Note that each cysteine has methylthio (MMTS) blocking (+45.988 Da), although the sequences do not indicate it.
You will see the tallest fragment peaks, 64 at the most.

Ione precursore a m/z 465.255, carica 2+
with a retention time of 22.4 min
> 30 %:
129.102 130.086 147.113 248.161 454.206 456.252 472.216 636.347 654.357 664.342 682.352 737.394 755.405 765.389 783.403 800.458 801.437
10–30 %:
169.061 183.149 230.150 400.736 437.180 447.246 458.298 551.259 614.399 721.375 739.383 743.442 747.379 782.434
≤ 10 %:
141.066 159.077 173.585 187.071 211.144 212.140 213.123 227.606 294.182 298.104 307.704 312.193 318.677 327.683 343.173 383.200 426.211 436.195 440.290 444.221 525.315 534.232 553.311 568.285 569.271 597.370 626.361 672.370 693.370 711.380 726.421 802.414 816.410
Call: EGERPLTK
Confidence: confident, 99%
PTMs: none | Elemental formula: C39H68N12O14 | Intensity explained: 77% | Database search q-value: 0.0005 | From protein: Endoplasmic reticulum chaperone BiP (Hspa5, P20029) | Residues: 468-475 | Species: Mus musculus | Measured neutral mass: 928.495 Da | Peptide ends: one end was not made by the enzyme | Order not fixed by the main ion series: none
Labelled peaks:
ion	m/z
y1-H2O	129.102
y1-NH3	130.086
y1	147.113
a2	159.077
b2-H2O	169.061
int. PL-CO	183.149
b2	187.071
int. PL	211.144
b4-H2O^2	227.606
y2-H2O	230.150
y2	248.161
int. PLT-H2O	294.182
b3-H2O	298.104
y5^2	307.704
int. PLT	312.193
int. GER	343.173
b7-H2O^2	383.200
y7^2	400.736
y4-H2O	440.290
a4	444.221
b4-H2O	454.206
parent-H2O^2	456.252
y4	458.298
b4	472.216
b5-H2O	551.259
b5	569.271
y5-NH3	597.370
y5	614.399
a6	654.357
b6-H2O	664.342
b6	682.352
y6-NH3	726.421
y6	743.442
a7	755.405
b7-H2O	765.389
b7	783.403
y7	800.458

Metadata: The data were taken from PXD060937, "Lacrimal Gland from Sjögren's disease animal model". Sample from Mus musculus. Recorded for this sample: material: lacrimal gland; strain: BALB/c; health: healthy control; time: 38 weeks of age; extract: urea lysate, S-Trap tryptic digest. Enzymatic digestion was performed using trypsin. Fragmentation was carried out by HCD, with Orbitrap Fusion ETD as the instrument.